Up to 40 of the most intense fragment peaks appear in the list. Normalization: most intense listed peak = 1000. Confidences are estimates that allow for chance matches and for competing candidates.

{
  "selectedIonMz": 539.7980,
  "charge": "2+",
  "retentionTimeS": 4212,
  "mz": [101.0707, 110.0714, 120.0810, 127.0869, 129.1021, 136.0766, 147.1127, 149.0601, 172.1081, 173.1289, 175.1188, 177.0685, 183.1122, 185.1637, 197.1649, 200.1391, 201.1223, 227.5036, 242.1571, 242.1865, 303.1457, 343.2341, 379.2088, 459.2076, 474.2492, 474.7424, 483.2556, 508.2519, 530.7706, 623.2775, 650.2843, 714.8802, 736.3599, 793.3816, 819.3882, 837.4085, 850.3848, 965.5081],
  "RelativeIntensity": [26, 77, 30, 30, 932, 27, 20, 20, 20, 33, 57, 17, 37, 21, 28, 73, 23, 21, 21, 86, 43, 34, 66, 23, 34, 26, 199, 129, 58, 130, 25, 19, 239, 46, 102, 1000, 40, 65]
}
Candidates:
  IKTLDEFGR [confident]
Molecular formula: C48H79N13O15
Precursor error: -0.4 ppm
Explained intensity: 55%
Cleavages seen: 7 of 8
Source protein: Small ribosomal subunit protein uS9m (MRPS9, P38120)
Protein's organism: Saccharomyces cerevisiae
Observed mass: 1077.581 Da
Marked peaks:
imm. F: 120.0810
y1: 175.1188
b2: 242.1865
b3: 343.2341
y3: 379.2088
internal TLDE: 459.2076
y8-18^2: 474.2492
y8-17^2: 474.7424
y8^2: 483.2556
y4: 508.2519
y5: 623.2775
y6: 736.3599
y7: 837.4085
y8: 965.5081

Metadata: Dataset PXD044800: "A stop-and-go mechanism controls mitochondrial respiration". This one is from Saccharomyces cerevisiae. Sample conditions: material: mitochondria. For digestion, trypsin was used. Acquisition was done on Orbitrap Exploris 480.